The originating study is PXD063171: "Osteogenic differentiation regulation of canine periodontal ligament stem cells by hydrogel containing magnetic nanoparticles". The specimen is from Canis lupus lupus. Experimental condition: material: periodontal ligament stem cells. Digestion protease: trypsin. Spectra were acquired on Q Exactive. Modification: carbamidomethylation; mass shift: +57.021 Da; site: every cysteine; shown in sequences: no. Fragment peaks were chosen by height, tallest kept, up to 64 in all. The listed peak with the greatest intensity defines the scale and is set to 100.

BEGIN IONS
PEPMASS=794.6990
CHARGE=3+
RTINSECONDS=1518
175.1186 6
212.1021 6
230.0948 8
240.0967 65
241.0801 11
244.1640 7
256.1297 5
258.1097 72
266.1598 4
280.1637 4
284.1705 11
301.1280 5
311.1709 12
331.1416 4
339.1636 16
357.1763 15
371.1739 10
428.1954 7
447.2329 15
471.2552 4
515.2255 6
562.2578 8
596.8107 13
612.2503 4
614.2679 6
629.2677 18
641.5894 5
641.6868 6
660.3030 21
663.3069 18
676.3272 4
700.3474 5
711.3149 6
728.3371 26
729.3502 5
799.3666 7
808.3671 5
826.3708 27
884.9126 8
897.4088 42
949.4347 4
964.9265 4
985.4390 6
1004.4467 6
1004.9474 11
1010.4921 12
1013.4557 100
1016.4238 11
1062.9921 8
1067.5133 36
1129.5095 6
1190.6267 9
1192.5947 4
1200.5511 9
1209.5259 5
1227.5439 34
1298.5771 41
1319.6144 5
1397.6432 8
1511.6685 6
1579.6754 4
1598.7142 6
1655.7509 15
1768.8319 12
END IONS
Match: EQVPCLGSNVACGLAYTDYHK, confident
Molecular formula: C102H156N28O34S2 | Calculated mass: 2381.0780 Da | Error: -1.2 ppm | Bonds covered: 17 of 20 | Source protein: 2-hydroxyacyl-CoA lyase 2 (ILVBL, A0A8C0PC91) | Location: 557-577 | Neutral mass: 2381.075 Da | Residues whose order the peaks leave open: E1-Q2, S8-N9, H20-K21
Interpreted peaks: 284.1705: y2; 447.2329: y3; 562.2578: y4; 663.3069: y5; 826.3708: y6; 897.4088: y7; 1010.4921: y8; 1067.5133: y9; 1227.5439: y10; 1298.5771: y11; 1397.6432: y12; 1598.7142: y14; 1655.7509: y15; 1768.8319: y16; 884.9126: y16 2+; 964.9265: y17 2+; 1013.4557: y18 2+; 1062.9921: y19 2+; 258.1097: b2; 357.1763: b3; 985.4390: b9; 266.1598: y2-H2O; 808.3671: y6-H2O; 1209.5259: y10-H2O; 1004.4467: y18-H2O 2+; 1004.9474: y18-NH3 2+; 240.0967: b2-H2O; 241.0801: b2-NH3; 339.1636: b3-H2O; 301.1280: int. YH; 331.1416: int. CLG; 371.1739: int. PCL; 428.1954: int. PCLG; 515.2255: int. PCLGS; 629.2677: int. PCLGSN